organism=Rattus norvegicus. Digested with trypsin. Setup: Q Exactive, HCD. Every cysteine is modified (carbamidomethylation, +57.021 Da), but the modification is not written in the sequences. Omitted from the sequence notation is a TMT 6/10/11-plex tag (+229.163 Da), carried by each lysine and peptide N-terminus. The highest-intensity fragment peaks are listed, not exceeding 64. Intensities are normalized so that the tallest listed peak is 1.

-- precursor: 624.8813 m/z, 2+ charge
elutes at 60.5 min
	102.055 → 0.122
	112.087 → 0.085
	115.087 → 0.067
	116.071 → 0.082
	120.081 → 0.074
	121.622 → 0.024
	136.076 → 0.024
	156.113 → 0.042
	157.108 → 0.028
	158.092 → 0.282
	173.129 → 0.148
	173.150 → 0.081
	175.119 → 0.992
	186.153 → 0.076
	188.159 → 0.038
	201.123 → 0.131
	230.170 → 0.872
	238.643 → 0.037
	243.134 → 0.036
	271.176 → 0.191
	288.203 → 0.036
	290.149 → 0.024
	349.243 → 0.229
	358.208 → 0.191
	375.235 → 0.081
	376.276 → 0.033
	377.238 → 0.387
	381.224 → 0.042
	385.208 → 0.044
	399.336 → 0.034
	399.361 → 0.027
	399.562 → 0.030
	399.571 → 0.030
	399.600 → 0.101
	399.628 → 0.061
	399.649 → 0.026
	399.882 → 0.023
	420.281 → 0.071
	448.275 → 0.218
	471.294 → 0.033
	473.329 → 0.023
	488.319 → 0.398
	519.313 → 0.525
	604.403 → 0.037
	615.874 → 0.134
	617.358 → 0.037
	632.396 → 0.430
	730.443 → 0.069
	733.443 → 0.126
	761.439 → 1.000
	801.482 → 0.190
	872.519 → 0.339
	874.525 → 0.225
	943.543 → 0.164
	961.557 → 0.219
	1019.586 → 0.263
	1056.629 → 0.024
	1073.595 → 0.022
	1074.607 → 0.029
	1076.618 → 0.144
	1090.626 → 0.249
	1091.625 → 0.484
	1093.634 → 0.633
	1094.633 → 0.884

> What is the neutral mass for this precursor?
In daltons, 1247.748, from (m/z − 1.00728) × 2.

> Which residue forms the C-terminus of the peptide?
Arginine, symbol R.

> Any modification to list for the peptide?
No, nothing to report.

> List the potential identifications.
#1 FAALEISLR [high, 99%]

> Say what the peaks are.
y1 = 175.12, y2 = 288.20, y3 = 375.24, y4 = 488.32, y5 = 617.36, y6 = 730.44, y7 = 801.48, y8 = 872.52, b1 = 377.24, b2 = 448.28, b3 = 519.31, b4 = 632.40, b5 = 761.44, b6 = 874.53, b7 = 961.56, y1-H2O = 157.11, y1-NH3 = 158.09, y2-NH3 = 271.18, y3-NH3 = 358.21, y4-NH3 = 471.29, b7-H2O = 943.54, b8-H2O = 1056.63, a1 = 349.24, a2 = 420.28, a4 = 604.40, a5 = 733.44, prec-H2O++ = 615.87, internal IS-CO = 173.13, internal IS = 201.12, internal LE = 243.13, internal AALE = 385.21, immonium E = 102.06, immonium R-NH3 = 112.09, immonium F = 120.08, tag ion = 230.17

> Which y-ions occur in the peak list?
y1, y2, y3, y4, y5, y6, y7 and y8.

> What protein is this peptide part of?
Rho GTPase activating protein 25 (Arhgap25, A0A8I6A5M6), residues 606 to 614.

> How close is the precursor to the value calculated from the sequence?
That is an error of +3.2 ppm, since the calculated m/z is 624.8793.

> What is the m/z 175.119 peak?
m/z 175.119 represents y1, namely the last residue (R), charge 1+.